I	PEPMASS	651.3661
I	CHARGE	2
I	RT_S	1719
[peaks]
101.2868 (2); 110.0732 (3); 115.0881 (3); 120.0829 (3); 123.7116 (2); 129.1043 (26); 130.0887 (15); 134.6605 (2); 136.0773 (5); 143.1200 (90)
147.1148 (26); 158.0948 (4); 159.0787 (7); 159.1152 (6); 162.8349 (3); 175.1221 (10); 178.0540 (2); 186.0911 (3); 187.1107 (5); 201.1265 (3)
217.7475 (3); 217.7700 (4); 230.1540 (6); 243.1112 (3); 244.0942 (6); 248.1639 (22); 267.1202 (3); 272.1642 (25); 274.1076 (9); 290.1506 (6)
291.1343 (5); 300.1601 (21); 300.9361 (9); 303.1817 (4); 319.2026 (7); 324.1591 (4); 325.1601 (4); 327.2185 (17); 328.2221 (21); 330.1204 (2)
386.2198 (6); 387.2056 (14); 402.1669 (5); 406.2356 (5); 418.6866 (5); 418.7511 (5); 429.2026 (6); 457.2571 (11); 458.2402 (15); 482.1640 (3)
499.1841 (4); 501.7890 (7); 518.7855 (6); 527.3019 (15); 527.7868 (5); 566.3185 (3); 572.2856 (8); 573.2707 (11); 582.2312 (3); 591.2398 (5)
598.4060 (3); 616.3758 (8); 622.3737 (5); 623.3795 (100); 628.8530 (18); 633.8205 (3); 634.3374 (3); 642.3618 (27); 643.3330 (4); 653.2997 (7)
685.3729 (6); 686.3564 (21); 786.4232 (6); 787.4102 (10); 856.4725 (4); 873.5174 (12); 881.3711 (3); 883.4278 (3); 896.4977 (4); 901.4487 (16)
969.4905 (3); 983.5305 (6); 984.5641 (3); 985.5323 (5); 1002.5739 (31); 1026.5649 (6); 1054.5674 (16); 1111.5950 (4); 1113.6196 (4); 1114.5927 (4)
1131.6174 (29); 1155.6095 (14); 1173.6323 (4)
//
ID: [Carbamidomethyl]-IEETRPLSATK
Confidence in the match: likely, 75%
Close rivals: something unlisted (unlikely, 25%)
Measured neutral mass: 1300.718 Da
Fragment ions: 143.12 is a1, 1002.57 is y9, 1131.62 is y10, 642.36 is precursor-H2O++, 147.11 is y1, 129.10 is y1-H2O, 272.16 is a2, 248.16 is y2, 686.36 is b5, 300.16 is b2, 1054.57 is b9, 130.09 is y1-NH3, 387.21 is int. ETR, 1155.61 is b10, 616.38 is y6, 159.08 is int. SA, 501.79 is y9++, 319.20 is y3, 983.53 is b8, 518.79 is b9-H2O++, 230.15 is y2-H2O, 429.20 is b3, 406.24 is y4, 527.79 is b9++, 1114.59 is y10-NH3, 896.50 is b7, 984.56 is y9-H2O, 201.13 is int. LS

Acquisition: Sample details: material: bacterial cells; medium: meat simulation medium; time: exponential growth phase. The protease here was trypsin. Instrument: Q Exactive HF-X; fragmentation: HCD.